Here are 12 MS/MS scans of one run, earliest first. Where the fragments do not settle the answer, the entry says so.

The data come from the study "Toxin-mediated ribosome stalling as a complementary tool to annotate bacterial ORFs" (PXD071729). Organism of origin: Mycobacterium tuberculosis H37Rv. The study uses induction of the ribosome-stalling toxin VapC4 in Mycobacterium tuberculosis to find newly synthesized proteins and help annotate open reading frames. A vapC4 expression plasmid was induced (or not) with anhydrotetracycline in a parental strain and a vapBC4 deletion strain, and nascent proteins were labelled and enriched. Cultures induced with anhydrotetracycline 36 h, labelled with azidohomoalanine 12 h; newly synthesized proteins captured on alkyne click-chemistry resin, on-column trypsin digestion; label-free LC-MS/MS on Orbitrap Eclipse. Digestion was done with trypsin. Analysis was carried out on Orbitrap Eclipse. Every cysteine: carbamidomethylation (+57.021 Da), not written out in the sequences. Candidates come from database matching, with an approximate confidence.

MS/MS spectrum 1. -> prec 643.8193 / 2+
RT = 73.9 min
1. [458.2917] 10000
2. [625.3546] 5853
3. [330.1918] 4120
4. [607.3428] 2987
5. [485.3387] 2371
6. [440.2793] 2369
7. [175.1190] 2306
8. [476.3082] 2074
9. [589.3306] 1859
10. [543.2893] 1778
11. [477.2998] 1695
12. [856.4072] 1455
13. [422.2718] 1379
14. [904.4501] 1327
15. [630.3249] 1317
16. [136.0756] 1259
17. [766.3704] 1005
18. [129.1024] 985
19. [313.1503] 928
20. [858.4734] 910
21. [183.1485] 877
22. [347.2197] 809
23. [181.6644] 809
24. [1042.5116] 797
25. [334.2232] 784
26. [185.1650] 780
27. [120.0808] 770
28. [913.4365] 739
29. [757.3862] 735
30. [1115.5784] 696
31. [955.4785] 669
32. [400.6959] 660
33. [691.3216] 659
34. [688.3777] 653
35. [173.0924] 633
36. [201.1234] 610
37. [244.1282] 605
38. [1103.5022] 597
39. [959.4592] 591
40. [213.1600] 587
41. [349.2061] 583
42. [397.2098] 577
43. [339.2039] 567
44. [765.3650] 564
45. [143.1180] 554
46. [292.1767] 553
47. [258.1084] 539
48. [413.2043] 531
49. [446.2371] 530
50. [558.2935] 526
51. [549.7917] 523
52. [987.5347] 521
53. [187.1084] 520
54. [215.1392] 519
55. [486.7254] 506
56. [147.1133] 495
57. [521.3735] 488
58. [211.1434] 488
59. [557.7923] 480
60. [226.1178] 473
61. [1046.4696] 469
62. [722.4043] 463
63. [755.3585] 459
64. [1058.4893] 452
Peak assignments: y8+ 856.41, b8+ isotope 766.37, y1-H2O+ 129.10, b4-H2O+ 313.15, y10+ 1042.51, Imm-F 120.08, y9+ 955.48, b3+ 244.13, y3+ 349.21, b8+ 765.37, y1+ 147.11, b3-H2O+ 226.12, y7+ 755.36
Best match: SGVSVTFSGDTTK via the M+1 peak
Reliability: 90%
Other possibilities: none in contention
Monoisotopic mass: 1284.6198 Da | Explained intensity: 13% | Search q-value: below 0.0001 | Neutral mass: 1285.624 Da (M+1 peak)

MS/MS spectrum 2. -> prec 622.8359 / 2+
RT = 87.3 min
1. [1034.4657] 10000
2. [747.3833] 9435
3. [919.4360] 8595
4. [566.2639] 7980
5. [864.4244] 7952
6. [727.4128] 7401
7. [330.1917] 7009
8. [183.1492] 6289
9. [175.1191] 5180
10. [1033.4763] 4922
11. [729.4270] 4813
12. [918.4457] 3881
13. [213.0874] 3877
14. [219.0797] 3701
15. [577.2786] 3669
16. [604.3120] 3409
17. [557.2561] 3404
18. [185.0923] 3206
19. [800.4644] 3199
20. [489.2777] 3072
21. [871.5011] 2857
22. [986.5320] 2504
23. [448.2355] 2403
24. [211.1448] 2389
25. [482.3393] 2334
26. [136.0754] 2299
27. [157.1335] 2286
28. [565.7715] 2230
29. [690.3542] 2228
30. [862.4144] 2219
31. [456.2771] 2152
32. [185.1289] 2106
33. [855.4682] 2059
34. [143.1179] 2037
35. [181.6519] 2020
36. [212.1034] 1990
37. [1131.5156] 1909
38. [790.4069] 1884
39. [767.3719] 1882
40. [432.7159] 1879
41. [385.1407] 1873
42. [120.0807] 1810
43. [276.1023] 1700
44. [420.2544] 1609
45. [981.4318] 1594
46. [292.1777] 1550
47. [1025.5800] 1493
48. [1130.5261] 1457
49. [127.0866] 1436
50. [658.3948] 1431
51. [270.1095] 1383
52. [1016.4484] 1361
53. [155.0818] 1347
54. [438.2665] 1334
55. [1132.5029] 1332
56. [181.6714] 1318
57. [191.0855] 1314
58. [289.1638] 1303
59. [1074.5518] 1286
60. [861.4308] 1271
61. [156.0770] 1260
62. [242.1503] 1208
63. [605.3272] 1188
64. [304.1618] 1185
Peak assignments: y8+ 864.42, y1+ 175.12, y6+ 604.31, y5+ 489.28, Imm-Y 136.08, a2+ 143.12, y7+ 767.37, y8++ 432.72, y10+ 1074.55
Best match: AVPIPYN[+0.9840]GSVAR
Reliability: 98%
Other possibilities: none in contention
Monoisotopic mass: 1243.6561 Da | Error: +0.9 ppm | Explained intensity: 15% | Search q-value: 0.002 | Neutral mass: 1243.657 Da

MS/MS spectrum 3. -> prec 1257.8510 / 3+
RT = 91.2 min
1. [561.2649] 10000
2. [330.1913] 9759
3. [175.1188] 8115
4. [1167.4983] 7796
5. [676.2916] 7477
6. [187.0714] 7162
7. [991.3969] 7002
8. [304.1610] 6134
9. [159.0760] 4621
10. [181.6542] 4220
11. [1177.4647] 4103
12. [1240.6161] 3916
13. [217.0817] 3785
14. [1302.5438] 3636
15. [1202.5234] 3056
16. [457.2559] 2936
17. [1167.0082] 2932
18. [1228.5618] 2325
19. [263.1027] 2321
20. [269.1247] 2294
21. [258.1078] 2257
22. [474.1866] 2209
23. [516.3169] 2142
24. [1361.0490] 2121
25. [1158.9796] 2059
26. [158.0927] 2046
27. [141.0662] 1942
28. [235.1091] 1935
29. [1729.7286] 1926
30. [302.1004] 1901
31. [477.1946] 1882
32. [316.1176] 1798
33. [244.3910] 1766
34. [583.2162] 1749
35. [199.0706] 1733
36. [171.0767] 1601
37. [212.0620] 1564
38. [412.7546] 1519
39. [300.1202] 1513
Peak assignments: y4+ 561.26, y1+ 175.12, y5+ 676.29, b2+ 187.07, y8+ 991.40, y2+ 304.16, a2+ 159.08, y10+ 1177.46, DT internal 217.08, y25++ 1302.54, y23++ 1202.52, y22++ 1167.01, DF internal 263.10, PGGG internal 269.12, b3+ 258.11, b5+ 474.19, y1-NH3+ 158.09, DF-CO internal 235.11, DAD internal 302.10, DT-H2O internal 199.07
Best match: ADADTTDFDVDAEAPGGGVREDTATDADEADDQEER via the M+2 peak
Reliability: 90%
Other possibilities: none in contention
Monoisotopic mass: 3768.5267 Da | Explained intensity: 61% | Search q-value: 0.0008 | Neutral mass: 3770.531 Da (M+2 peak)

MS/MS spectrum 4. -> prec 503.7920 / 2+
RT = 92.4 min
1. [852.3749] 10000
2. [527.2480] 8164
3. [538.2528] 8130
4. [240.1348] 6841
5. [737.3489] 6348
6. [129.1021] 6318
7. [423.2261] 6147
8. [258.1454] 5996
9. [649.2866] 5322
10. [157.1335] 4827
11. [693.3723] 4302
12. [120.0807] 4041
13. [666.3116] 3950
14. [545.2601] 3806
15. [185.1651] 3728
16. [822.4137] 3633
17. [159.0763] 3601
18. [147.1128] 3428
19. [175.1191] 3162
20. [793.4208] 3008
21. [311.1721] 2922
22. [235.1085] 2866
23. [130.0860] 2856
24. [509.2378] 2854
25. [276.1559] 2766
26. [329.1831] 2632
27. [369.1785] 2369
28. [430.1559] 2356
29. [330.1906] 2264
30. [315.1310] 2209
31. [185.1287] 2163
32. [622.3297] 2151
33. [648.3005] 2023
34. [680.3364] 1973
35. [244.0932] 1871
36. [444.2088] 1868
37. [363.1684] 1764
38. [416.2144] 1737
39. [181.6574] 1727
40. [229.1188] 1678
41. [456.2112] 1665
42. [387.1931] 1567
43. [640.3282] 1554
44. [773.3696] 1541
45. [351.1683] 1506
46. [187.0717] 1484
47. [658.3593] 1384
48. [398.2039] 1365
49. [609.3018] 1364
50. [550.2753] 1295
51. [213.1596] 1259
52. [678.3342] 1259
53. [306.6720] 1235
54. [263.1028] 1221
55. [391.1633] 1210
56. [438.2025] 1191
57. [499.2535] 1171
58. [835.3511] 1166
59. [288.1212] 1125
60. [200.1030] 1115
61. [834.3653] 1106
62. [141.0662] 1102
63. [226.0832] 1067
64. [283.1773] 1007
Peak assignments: y1-H2O+ 129.10, Imm-F 120.08, a2+ 185.17, y1+ 147.11, y9+ 793.42, y1-NH3+ 130.09, y8+ 680.34, y7+ 609.30, b2+ 213.16
Best match: IVIAGGFGSGK via the M+1 peak
Reliability: 80%
Other possibilities: something unlisted (prob. 20%)
Neutral mass: 1005.569 Da (M+1 peak)

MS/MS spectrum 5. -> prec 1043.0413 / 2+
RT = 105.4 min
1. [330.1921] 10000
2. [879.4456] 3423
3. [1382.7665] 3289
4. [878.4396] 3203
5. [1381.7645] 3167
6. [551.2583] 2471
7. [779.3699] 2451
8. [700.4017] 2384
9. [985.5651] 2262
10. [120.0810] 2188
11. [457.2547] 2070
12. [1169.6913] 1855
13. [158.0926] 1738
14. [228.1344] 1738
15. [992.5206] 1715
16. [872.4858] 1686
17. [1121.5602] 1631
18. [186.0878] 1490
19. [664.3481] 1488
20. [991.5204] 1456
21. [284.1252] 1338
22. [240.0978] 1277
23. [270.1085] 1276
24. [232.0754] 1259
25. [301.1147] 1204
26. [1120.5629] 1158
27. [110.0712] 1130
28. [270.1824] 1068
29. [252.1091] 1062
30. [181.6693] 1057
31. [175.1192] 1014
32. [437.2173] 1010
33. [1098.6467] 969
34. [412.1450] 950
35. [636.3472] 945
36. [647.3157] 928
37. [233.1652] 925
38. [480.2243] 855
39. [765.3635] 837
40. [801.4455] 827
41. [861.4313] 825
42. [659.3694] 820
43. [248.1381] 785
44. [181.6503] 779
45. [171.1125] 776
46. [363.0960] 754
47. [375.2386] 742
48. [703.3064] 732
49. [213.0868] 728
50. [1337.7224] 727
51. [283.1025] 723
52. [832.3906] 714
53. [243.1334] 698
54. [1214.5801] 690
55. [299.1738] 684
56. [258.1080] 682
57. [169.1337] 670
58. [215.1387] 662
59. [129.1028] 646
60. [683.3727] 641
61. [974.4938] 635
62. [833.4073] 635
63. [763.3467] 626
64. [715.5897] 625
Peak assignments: y13+ isotope 1382.77, y13+ 1381.76, y6+ 700.40, y9+ 985.57, y11+ 1169.69, y1-NH3+ 158.09, GVA internal 228.13, y8+ 872.49, PDA internal 284.13, b3+ 270.18, y1+ 175.12, y10+ 1098.65, y7+ 801.45, b2+ 171.11, CSD internal 363.10, y3+ 375.24, b7+ 703.31, y6-NH3+ 683.37
Best match: IGVACSDPDAILATPVETVR via the M+1 peak
Reliability: 99%
Other possibilities: none in contention
Monoisotopic mass: 2083.0620 Da | Explained intensity: 30% | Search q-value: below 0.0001 | Neutral mass: 2084.068 Da (M+1 peak)

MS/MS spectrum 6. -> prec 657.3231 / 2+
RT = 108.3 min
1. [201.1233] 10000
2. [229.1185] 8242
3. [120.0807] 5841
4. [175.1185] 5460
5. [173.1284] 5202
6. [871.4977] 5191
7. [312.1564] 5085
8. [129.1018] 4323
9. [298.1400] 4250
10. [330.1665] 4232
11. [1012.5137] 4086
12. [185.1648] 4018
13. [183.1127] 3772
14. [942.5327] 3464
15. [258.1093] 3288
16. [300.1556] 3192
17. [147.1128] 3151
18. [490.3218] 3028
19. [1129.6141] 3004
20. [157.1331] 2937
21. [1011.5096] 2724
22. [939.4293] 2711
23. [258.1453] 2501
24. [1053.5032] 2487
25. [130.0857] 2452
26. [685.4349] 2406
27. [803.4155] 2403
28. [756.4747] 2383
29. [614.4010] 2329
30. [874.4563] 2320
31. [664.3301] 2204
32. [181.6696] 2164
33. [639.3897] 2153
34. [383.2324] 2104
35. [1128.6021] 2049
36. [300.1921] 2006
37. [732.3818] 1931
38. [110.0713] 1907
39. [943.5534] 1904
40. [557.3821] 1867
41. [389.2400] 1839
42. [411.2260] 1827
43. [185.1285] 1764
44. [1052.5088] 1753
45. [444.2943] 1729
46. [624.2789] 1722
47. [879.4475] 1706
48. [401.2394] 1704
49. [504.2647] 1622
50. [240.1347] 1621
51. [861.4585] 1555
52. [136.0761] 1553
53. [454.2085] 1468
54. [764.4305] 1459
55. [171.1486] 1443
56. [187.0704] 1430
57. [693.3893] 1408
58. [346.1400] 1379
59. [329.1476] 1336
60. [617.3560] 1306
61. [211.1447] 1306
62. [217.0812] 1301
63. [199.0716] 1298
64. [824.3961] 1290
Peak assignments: y2-NH3+ 201.12, Imm-F 120.08, y1-H2O+ 129.10, y1+ 147.11, y1-NH3+ 130.09, y3-NH3+ 300.19, y8+ 879.45, y8-H2O+ 861.46, y7+ 764.43, y6+ 693.39, b3-H2O+ 346.14, b2+ 217.08, b2-H2O+ 199.07
Best match: ESFADAVSW[+3.9949]VAK
Reliability: 35%
Other possibilities: something unlisted (prob. 65%)
Neutral mass: 1312.632 Da

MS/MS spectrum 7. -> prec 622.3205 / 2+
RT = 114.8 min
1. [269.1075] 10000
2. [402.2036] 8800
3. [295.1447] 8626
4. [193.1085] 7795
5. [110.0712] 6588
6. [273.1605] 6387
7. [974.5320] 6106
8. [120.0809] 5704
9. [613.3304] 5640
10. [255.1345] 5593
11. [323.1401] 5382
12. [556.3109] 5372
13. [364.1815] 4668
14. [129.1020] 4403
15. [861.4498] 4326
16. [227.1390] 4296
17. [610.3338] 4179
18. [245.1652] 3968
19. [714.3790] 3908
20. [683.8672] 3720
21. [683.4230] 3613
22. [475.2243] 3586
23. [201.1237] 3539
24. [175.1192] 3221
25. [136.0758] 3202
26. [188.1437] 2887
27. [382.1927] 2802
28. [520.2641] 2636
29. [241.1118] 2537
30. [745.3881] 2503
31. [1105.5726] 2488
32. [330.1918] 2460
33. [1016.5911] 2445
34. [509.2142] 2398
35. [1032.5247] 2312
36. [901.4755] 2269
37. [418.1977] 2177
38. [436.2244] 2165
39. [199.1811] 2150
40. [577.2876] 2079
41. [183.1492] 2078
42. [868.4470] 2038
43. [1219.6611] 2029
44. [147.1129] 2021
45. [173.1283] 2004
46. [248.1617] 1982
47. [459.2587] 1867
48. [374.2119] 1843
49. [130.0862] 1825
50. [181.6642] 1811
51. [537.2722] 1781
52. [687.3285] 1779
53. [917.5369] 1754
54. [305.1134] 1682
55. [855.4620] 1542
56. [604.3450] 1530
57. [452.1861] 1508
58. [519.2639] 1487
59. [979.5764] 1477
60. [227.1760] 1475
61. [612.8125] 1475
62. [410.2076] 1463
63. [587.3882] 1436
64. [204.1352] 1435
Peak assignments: b2+ 269.11, Imm-H 110.07, y10+ 974.53, Imm-F 120.08, y7+ 613.33, y6+ 556.31, b3-H2O+ 364.18, y1-H2O+ 129.10, y9+ 861.45, y8+ 714.38, b3+ 382.19, b10++ 520.26, a2+ 241.11, y11+ 1105.57, y1+ 147.11, y5+ 459.26, y1-NH3+ 130.09, b6+ 687.33, prec-H2O++ 612.81, PPGTG internal 410.21, y2+ 204.14
Best match: HMIFTGPPGTGK via the M+1 peak
Reliability: 99%
Other possibilities: none in contention
Monoisotopic mass: 1241.6227 Da | Explained intensity: 38% | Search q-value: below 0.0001 | Neutral mass: 1242.626 Da (M+1 peak)

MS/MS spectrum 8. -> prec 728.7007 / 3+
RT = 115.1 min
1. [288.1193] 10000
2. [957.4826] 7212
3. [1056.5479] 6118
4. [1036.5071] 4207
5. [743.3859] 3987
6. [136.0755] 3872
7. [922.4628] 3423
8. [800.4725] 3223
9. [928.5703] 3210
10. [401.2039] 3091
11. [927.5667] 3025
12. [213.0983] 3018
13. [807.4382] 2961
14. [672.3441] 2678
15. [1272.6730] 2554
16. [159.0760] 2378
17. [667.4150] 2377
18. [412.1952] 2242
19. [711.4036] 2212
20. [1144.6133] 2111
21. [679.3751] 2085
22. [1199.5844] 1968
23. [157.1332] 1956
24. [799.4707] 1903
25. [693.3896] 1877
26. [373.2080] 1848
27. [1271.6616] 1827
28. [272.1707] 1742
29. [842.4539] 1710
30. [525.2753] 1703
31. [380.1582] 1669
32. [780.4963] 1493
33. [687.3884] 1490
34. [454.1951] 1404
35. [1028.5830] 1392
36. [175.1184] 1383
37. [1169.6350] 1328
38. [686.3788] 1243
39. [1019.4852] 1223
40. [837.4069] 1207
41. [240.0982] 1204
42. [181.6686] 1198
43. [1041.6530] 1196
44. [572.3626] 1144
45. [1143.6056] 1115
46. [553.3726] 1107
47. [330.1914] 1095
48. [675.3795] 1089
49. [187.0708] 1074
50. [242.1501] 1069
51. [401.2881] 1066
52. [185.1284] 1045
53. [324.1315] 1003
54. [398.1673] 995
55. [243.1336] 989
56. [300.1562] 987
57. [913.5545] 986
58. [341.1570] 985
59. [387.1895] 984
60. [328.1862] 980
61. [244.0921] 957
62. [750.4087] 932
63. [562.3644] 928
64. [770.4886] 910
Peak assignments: y9+ 1036.51, Imm-Y 136.08, y8+ 922.46, y7+ 807.44, y5+ 679.38, y10+ 1199.58, b4-H2O+ 454.20, y1+ 175.12, y9-NH3+ 1019.49, y3+ 401.29, b2+ 244.09, y6+ 750.41
Best match: ENLDVTTVIYNN[+0.9840]GAYDILR
Reliability: 98%
Other possibilities: none in contention
Monoisotopic mass: 2183.0746 Da | Error: +2.6 ppm | Explained intensity: 19% | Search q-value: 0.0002 | Neutral mass: 2183.080 Da

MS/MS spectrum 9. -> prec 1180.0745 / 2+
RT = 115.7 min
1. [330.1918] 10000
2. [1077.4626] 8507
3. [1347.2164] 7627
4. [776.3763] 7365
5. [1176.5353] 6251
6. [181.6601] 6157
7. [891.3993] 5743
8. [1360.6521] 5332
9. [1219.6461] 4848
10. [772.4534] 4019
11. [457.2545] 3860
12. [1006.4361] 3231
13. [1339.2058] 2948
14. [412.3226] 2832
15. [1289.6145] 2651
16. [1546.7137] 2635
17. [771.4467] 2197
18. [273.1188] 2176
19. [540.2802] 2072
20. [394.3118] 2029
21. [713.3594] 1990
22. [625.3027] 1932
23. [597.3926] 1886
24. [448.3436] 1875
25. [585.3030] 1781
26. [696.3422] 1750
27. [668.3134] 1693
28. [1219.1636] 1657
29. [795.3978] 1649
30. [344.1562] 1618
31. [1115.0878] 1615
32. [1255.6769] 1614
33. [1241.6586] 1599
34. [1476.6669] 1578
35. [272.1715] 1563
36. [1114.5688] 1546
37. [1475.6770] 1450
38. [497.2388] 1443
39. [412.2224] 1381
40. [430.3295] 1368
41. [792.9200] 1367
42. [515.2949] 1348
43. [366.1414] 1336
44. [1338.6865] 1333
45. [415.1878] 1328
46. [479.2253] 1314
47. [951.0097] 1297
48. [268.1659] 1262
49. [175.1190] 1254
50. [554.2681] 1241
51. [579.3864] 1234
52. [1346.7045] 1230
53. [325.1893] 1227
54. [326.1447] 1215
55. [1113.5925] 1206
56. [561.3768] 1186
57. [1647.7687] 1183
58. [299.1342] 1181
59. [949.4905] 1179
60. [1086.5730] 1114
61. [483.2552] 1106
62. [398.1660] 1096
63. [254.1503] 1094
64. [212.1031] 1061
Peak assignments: y10+ 1077.46, y7+ 776.38, y11+ 1176.54, y8+ 891.40, y13+ 1360.65, y9+ 1006.44, y12+ 1289.61, y15+ 1546.71, b3+ 273.12, b9+ 713.36, b7+ 585.30, b10-NH3+ 795.40, b4+ 344.16, y2+ 272.17, y14+ 1475.68, y5+ 515.29, b5+ 415.19, b4-H2O+ 326.14, b5-NH3+ 398.17
Best match: ASNAAGLGAVADALVADDTCGSVRP via the M+1 peak
Reliability: 99%
Other possibilities: none in contention
Monoisotopic mass: 2357.1281 Da | Explained intensity: 38% | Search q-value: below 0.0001 | Neutral mass: 2358.134 Da (M+1 peak)

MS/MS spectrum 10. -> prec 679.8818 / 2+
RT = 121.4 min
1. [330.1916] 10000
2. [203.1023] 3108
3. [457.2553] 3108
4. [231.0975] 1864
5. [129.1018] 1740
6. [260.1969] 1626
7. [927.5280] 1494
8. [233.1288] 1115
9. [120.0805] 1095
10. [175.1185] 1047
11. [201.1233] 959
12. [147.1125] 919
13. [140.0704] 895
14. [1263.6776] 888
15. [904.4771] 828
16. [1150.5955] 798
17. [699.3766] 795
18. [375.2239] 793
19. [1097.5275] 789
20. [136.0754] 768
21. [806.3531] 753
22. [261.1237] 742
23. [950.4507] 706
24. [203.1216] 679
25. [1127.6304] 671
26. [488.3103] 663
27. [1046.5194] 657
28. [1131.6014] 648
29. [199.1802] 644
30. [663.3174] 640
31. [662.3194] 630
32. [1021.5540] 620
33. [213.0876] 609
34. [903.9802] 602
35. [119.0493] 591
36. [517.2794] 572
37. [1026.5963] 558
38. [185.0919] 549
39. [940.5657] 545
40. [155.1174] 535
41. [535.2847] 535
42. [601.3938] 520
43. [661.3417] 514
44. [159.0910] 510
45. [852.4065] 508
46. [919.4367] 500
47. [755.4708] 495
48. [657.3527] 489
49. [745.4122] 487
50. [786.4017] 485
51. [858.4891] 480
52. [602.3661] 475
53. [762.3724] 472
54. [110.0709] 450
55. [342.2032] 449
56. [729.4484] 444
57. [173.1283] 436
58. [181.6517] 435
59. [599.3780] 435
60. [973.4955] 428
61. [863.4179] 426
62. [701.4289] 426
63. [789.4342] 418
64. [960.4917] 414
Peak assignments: y9+ 927.53, y1+ 175.12, a2+ 203.12, y11+ 1127.63, y10+ 1026.60, y7+ 755.47, b10+ 973.50
Best match: VMTVGDAVSLLPR via the M+1 peak
Reliability: 85%
Other possibilities: something unlisted (prob. 15%)
Monoisotopic mass: 1356.7435 Da | Explained intensity: 9% | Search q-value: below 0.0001 | Neutral mass: 1357.749 Da (M+1 peak)

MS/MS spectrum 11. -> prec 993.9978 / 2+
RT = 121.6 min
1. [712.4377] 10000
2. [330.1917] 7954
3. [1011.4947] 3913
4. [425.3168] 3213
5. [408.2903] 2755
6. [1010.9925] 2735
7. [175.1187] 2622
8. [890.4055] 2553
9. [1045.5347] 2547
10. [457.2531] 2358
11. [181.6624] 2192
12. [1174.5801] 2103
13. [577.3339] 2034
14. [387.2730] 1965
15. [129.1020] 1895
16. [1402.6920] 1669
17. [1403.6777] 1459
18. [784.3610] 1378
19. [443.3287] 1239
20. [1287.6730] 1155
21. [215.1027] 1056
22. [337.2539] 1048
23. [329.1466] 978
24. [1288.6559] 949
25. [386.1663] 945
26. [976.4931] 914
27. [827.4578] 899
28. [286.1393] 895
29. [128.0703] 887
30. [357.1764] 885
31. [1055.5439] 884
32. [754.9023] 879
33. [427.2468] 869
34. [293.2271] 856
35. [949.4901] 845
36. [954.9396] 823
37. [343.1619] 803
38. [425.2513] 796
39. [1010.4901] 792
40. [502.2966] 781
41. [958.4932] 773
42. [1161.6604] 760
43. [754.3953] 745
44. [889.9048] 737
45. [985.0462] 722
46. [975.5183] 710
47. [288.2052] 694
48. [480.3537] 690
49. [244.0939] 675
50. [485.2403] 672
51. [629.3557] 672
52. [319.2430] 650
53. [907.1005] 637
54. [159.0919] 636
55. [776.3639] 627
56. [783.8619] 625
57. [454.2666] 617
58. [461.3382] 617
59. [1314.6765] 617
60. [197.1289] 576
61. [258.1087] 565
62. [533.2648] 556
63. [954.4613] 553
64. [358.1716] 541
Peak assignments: y6+ 712.44, b11-H2O+ isotope 1011.49, y1+ 175.12, y9+ 1045.53, y10+ 1174.58, y3+ 387.27, y12+ 1402.69, y11+ 1287.67, y7+ 827.46, AVD internal 286.14, b4+ 357.18, VDAG internal 343.16, b11-H2O+ 1010.49, y4+ 502.30, y8+ 958.49, y2+ 288.21, DAG internal 244.09, b6+ 485.24
Best match: AAVDAGVDLESMDPIDVIR via the M+1 peak
Reliability: 99%
Other possibilities: none in contention
Monoisotopic mass: 1984.9776 Da | Explained intensity: 37% | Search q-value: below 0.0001 | Neutral mass: 1985.981 Da (M+1 peak)

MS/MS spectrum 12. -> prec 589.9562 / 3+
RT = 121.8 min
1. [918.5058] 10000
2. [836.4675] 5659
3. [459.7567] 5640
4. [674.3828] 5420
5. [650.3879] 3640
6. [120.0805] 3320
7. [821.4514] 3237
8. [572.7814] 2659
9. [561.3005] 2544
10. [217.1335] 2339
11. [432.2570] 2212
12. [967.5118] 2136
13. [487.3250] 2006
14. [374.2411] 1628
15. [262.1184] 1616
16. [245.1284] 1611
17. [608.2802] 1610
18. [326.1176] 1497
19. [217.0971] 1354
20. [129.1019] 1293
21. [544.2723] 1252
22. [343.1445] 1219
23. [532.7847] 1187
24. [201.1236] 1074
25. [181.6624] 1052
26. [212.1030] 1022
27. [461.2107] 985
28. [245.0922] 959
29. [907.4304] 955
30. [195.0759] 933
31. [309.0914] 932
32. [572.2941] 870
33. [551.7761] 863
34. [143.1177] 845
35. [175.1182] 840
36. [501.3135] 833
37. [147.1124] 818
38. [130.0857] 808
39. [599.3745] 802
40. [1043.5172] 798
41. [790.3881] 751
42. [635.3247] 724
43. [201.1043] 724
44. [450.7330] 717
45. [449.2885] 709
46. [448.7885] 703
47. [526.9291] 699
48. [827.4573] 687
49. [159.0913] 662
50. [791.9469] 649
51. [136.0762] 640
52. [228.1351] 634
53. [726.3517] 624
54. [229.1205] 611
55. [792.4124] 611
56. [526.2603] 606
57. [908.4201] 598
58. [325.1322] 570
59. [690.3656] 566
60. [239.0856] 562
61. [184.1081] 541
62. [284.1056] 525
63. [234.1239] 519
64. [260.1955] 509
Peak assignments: Imm-F 120.08, y5+ 608.28, y4+ 461.21, y8+ 907.43, y1+ 175.12
Best match: RM[+15.9949]LQESVDALFDNGR via the M+1 peak
Reliability: 65%
Other possibilities: something unlisted (prob. 35%)
Neutral mass: 1766.847 Da (M+1 peak)